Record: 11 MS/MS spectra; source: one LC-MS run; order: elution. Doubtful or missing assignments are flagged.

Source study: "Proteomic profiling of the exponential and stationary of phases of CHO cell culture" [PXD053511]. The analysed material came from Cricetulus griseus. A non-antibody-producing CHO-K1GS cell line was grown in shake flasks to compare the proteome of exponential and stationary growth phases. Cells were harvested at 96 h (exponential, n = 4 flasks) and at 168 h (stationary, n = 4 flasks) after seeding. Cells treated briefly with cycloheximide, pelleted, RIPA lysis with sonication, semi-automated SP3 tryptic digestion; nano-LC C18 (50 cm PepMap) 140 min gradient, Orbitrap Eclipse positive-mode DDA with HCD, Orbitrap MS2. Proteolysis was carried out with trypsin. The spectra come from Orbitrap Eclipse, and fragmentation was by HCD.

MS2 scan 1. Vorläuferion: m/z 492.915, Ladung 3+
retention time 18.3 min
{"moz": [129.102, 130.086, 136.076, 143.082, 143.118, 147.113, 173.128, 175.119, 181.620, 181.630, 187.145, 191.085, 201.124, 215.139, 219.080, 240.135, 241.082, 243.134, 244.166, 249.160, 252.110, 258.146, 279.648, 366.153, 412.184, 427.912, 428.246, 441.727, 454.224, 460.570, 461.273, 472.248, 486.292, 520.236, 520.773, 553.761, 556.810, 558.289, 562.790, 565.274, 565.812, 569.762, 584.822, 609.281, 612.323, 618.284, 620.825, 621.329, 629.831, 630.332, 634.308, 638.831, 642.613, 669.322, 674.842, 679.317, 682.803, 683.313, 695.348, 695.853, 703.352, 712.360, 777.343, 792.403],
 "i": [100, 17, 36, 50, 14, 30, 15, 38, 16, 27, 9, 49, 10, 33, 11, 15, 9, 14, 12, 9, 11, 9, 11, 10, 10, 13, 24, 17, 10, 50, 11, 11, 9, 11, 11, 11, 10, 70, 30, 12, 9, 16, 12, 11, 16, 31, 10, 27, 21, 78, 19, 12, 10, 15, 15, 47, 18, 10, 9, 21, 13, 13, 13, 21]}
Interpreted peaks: none made
Peptide call: none found
Neutral mass: 1475.723 Da

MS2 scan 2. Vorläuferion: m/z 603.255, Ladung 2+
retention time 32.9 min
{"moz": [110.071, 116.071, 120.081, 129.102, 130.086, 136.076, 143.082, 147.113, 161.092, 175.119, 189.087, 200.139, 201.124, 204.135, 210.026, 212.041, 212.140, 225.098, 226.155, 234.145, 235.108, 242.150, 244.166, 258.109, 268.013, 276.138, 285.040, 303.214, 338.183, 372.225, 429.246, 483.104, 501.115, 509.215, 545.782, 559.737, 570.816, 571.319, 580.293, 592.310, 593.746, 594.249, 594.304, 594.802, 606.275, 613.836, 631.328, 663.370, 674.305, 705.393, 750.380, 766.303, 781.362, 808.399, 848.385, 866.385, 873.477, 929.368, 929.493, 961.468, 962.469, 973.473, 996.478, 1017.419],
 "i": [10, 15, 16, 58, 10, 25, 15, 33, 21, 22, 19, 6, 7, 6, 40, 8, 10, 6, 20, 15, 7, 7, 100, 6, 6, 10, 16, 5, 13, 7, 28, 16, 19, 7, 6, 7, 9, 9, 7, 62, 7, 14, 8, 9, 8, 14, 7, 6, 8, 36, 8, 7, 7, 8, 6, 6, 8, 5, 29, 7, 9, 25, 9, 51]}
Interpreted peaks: none made
Peptide call: none found
Neutral mass: 1204.495 Da

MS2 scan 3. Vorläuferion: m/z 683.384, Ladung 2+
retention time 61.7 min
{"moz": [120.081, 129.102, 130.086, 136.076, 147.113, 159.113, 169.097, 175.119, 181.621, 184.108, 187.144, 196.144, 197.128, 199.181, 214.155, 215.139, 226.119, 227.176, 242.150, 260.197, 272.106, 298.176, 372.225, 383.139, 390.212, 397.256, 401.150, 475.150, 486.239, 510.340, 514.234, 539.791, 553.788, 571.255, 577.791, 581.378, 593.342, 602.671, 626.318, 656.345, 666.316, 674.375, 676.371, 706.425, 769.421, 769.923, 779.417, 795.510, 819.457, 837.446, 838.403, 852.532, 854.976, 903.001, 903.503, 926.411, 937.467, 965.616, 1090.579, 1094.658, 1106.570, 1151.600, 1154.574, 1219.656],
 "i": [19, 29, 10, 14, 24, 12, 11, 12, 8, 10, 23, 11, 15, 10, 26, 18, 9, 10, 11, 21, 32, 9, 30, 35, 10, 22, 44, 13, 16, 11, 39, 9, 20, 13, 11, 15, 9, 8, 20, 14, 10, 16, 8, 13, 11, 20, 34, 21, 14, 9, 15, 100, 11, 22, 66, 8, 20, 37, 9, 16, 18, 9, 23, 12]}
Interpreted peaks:
y1 147.113
y2 260.197
y3 397.256
y4 510.340
b2 169.097
b10 1106.570
b10²⁺ 553.788
b11 1219.656
y1-H2O 129.102
y1-NH3 130.086
parent-H2O²⁺ 674.375
Peptide call: APKISM(+15.99)PDLHLK (moderate)
Neutral mass: 1364.753 Da

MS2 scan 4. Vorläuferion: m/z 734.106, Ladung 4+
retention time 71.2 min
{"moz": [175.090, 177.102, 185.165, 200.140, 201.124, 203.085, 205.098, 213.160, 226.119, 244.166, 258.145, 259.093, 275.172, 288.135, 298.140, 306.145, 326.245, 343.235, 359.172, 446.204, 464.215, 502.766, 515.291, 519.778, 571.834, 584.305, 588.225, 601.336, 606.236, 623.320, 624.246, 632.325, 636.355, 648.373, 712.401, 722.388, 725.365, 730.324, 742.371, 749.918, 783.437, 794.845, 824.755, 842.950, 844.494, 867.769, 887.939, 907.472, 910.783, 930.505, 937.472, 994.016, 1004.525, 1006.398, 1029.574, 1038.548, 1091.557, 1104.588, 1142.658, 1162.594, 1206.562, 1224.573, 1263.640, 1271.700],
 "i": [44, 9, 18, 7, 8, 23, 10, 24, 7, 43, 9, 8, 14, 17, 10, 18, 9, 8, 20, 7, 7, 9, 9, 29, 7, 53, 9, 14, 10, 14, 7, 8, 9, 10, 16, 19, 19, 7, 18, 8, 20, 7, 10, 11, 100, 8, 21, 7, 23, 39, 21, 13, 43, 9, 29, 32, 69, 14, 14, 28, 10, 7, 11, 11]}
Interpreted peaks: none made
Peptide call: unknown
Neutral mass: 2932.395 Da
Part of the spectrum fits: GFTASC(+57.02)PVSAFVPK, 2+, precursor 734.37. Ions: b2 205.098, y2 244.166, b3 306.145, y3 343.235, b5 464.215, b6 624.246, y6 648.373, y8 844.494, y9 1004.525, y10 1091.557, y11 1162.594, b12 1224.573, y12 1263.640

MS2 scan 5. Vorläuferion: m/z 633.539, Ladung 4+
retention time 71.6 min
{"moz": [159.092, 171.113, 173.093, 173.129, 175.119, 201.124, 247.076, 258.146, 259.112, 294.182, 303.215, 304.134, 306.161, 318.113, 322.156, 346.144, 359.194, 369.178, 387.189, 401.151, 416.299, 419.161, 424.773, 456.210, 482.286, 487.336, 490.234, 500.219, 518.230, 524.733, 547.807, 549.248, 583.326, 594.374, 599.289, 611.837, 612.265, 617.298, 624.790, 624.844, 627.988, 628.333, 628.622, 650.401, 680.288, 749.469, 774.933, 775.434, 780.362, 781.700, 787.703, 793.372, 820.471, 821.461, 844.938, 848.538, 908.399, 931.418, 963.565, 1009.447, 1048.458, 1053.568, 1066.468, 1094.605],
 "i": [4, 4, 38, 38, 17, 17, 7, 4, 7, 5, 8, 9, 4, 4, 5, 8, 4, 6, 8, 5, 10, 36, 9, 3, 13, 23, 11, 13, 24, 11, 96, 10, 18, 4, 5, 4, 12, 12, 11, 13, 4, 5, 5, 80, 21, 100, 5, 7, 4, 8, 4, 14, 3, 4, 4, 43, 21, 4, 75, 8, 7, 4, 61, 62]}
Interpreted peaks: none made
Peptide call: unknown
Neutral mass: 2530.127 Da
Part of the spectrum fits: SLGTDLMNEMR, 2+, precursor 633.80. Ions: y1 175.119, b2 201.124, b3 258.146, y2 306.161, b4 359.194, y4 549.248, y5 680.288, y6 793.372, y7 908.399, y8 1009.447, y9 1066.468

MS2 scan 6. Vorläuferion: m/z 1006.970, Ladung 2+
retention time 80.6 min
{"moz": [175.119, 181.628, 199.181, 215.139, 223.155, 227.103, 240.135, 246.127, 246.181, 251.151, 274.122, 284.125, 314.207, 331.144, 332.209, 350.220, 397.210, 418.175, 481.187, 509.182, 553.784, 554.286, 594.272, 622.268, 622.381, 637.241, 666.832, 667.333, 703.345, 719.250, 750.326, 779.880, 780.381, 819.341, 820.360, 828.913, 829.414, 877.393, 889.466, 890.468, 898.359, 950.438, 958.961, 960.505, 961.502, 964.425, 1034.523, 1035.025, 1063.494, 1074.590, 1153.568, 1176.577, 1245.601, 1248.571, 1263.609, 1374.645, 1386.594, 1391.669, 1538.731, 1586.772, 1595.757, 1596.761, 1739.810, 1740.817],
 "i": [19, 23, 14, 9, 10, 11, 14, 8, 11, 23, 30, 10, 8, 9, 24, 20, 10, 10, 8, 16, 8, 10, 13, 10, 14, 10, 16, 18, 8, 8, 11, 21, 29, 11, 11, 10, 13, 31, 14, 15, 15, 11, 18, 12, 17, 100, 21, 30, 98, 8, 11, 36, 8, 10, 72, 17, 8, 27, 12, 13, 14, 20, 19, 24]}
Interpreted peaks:
y1 175.119
y10 1245.601
b5 594.272
b12 1374.645
y5-NH3 622.268
b7-H2O 750.326
Peptide call: STYIESSTKVYDDMAFR (low)
Neutral mass: 2011.925 Da

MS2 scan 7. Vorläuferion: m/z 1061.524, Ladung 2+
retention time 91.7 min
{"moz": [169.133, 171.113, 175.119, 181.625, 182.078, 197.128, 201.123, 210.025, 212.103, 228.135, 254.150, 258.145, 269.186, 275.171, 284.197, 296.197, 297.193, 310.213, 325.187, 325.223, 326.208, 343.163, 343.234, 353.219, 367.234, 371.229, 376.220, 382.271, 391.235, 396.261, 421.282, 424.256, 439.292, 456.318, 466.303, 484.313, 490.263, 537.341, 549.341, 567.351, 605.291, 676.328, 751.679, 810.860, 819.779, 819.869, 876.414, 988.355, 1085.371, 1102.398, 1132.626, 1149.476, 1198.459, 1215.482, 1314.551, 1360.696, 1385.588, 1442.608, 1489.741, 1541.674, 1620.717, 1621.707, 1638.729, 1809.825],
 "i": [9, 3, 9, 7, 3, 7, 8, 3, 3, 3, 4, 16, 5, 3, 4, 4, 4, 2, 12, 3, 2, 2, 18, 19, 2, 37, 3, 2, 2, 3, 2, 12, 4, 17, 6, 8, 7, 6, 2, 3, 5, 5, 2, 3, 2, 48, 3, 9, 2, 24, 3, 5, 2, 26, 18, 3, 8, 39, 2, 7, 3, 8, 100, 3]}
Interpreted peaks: none made
Peptide call: none found
Neutral mass: 2121.033 Da

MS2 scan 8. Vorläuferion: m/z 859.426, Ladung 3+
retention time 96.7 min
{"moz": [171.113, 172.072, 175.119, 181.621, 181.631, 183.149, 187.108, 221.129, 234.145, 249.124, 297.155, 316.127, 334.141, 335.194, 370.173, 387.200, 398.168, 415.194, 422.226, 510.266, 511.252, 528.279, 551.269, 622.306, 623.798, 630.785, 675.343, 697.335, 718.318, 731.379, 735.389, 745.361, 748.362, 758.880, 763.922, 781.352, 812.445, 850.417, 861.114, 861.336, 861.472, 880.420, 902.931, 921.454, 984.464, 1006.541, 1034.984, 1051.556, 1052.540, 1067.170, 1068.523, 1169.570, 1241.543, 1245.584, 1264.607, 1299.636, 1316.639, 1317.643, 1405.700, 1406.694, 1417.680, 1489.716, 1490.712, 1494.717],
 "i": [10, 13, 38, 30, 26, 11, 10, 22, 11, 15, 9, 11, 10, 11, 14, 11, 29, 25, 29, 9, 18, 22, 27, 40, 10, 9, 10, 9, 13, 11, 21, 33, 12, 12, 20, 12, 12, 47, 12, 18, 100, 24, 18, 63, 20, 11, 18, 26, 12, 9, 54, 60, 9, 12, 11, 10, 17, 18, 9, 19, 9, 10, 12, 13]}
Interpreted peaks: none made
Peptide call: not identified
Neutral mass: 2575.256 Da
Part of the spectrum fits: NGSGVIFGQTSNTFTFADLAESTSK, 3+, precursor 860.42. Ions: b2 172.072, y2 234.145, b4 316.127, y3 335.194, b5 415.194, y4 422.226, b6 528.279, y5 551.269, y6 622.306, b7 675.343, y7 735.389, y8 850.417, y9 921.454, y10 1068.523, y11 1169.570, y12 1316.639, y13 1417.680

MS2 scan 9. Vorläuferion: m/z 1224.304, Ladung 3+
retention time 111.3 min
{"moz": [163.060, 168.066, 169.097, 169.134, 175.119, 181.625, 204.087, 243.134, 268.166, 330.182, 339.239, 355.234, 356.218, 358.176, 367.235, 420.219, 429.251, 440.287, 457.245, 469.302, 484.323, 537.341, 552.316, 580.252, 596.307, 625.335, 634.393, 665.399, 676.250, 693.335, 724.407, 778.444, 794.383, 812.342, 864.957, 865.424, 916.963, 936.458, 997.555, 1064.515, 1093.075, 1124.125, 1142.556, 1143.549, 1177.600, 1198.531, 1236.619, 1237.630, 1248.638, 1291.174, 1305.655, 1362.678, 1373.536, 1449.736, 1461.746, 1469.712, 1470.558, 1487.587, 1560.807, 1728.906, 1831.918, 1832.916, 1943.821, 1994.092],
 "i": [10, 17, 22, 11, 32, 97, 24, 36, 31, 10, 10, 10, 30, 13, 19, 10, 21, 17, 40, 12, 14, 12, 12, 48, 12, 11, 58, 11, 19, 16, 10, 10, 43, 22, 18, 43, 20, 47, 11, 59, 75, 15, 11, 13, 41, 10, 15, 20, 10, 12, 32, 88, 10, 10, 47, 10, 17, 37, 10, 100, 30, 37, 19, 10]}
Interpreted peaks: none made
Peptide call: unknown
Neutral mass: 3669.890 Da
Part of the spectrum fits: GSQWGC(+57.02)PDNELENPPYVPAVVGGALQAATIC(+57.02)ASSR, 3+, precursor 1224.58. Ions: y1 175.119, y4 420.219, y5 580.252, b6 676.250, y6 693.335, y7 794.383, y8 865.424, y9 936.458, y10 1064.515, y11 1177.600, y12 1248.638, y13 1305.655, y14 1362.678, b12 1373.536, y15 1461.746, b13 1487.587, y16 1560.807, y18 1728.906, b17 1943.821

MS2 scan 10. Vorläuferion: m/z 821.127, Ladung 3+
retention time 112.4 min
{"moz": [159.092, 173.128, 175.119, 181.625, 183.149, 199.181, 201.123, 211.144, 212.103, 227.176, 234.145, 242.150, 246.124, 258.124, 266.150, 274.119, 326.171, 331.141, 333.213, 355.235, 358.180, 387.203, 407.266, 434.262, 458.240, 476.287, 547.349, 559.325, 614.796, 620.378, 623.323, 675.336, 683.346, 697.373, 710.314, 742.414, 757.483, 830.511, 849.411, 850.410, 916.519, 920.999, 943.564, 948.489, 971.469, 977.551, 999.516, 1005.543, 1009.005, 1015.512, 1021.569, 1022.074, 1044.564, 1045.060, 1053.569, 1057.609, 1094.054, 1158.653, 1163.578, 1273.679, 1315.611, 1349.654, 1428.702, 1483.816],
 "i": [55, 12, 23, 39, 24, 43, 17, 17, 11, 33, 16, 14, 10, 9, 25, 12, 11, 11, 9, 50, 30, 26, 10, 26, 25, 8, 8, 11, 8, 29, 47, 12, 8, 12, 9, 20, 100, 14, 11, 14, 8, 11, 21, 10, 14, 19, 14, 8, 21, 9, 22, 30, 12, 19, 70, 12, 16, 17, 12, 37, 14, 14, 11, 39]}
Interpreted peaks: none made
Peptide call: no confident match
Neutral mass: 2460.359 Da
Part of the spectrum fits: LLQPPAPIM(+15.99)PLDTNWPLLTVSK, 3+, precursor 820.79. Ions: b2 227.176, y2 234.145, y3 333.213, b3 355.235, y4 434.262, y5 547.349, b6 620.378, y7 757.483, b8 830.511, y8 943.564, b9 977.551, y9 1057.609, y10 1158.653, y11 1273.679, y13 1483.816

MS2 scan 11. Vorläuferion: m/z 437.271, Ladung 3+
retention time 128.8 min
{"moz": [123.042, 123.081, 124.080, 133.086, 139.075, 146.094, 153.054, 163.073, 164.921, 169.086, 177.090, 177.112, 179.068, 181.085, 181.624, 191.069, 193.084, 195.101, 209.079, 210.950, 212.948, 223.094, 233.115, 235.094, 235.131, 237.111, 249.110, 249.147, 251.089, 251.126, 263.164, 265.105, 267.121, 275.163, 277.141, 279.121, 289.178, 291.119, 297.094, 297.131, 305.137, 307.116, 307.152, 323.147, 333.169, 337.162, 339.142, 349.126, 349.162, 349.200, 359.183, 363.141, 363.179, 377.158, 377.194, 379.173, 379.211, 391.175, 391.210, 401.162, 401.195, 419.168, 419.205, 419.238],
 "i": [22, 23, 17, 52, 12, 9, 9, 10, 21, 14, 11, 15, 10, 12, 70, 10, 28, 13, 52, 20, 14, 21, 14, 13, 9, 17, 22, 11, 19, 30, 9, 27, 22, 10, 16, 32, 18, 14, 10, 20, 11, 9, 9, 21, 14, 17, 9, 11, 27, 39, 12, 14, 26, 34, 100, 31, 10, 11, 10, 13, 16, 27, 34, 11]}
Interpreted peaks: none made
Peptide call: no reliable match
Neutral mass: 1308.791 Da